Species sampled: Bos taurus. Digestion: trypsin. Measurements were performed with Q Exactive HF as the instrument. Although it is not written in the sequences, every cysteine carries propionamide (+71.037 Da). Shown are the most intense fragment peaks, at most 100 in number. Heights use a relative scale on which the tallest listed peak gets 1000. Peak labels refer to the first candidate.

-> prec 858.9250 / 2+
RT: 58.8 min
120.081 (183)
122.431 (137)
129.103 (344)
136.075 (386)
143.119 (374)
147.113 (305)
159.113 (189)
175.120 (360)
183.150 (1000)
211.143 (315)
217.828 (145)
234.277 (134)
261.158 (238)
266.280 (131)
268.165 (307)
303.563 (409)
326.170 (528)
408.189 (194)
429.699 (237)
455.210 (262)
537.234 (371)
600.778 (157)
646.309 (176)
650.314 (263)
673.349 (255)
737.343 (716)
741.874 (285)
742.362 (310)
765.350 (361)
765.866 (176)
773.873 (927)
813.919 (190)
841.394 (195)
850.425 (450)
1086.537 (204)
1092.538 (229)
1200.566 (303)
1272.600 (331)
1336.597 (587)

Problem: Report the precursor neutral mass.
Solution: Evaluating 2 × (m/z − 1.00728) gives 1715.835 Da.

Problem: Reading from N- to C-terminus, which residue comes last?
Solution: K, that is, lysine.

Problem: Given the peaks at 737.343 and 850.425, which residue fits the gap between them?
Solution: Gap of 113.082 observed, consistent with residue mass 113.084 for leucine or isoleucine (L/I).

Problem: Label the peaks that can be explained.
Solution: 183.15 [LP-CO internal] | 773.87 [y13²⁺] | 737.34 [y6] | 1336.60 [y11] | 326.17 [PID internal] | 850.43 [y7] | 143.12 [a2] | 537.23 [y4] | 765.35 [y13-NH3²⁺] | 129.10 [y1-H2O] | 1272.60 [y11-CH4SO] | 211.14 [LP internal] | 268.17 [b3] | 147.11 [y1] | 741.87 [y13-CH4SO²⁺] | 650.31 [y5] | 455.21 [PIDE internal] | 673.35 [y6-CH4SO] | 261.16 [y2] | 1092.54 [y9] | 408.19 [y3]

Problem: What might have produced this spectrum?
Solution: {"GLPIDENQLSLEM[Oxidation]NK": "almost certain, 99%"}

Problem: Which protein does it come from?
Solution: Neprilysin (MME, E1BPL8), residues 261 to 275.